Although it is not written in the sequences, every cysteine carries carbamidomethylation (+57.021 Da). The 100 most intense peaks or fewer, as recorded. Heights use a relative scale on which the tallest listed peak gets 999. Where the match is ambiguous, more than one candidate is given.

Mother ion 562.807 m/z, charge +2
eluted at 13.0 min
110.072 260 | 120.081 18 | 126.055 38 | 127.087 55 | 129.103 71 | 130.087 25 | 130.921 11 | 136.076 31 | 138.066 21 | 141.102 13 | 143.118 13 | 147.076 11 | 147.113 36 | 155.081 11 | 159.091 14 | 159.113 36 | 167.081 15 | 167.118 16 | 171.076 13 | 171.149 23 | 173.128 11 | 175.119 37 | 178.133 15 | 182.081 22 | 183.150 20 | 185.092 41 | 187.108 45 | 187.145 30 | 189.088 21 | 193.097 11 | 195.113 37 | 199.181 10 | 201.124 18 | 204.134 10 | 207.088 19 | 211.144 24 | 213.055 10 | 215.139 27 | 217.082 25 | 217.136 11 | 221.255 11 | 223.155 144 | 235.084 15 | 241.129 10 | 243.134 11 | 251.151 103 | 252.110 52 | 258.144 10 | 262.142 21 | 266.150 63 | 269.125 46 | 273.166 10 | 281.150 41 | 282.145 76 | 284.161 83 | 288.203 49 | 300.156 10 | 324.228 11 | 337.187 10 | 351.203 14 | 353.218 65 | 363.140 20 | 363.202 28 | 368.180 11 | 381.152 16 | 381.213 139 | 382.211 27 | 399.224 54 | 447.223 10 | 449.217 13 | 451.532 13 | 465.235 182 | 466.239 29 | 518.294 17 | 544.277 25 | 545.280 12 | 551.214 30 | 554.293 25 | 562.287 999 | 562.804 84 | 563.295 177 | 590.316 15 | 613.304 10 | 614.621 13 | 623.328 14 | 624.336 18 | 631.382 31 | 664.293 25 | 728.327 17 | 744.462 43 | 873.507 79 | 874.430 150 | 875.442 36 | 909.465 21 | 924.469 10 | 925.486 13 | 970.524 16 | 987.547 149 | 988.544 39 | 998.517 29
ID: HNELLTEIR
Match confidence: 0.99
Modified residues: none
Elemental formula: C48H81N15O16
Source protein: ATP synthase subunit alpha, mitochondrial (ATP1, P07251)
Peaks accounted for: 110.072 imm. H; 175.119 y1; 235.084 b2-NH3; 252.110 b2; 288.203 y2; 363.140 b3-H2O; 381.152 b3; 518.294 y4; 554.293 p-NH3^2+; 562.804 p^2+; 631.382 y5; 744.462 y6; 873.507 y7; 970.524 y8-NH3; 987.547 y8; 988.544 y8 isotope

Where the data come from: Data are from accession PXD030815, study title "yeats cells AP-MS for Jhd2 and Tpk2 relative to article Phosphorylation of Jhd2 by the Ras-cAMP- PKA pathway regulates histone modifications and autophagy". The biological material was derived from Saccharomyces cerevisiae. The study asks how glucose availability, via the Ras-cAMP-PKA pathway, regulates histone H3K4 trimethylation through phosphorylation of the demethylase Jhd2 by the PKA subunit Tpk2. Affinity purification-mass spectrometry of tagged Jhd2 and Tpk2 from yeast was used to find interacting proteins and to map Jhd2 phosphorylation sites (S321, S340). Sample details: material: affinity-purified protein complexes from cell lysate; medium: YPD rich medium; time: grown to OD600 1.0; extract: anti-FLAG or IgG bead affinity purification, on-bead trypsin digest. Digestion of the proteins employed trypsin. Recorded with HCD fragmentation (instrument: Q Exactive HF).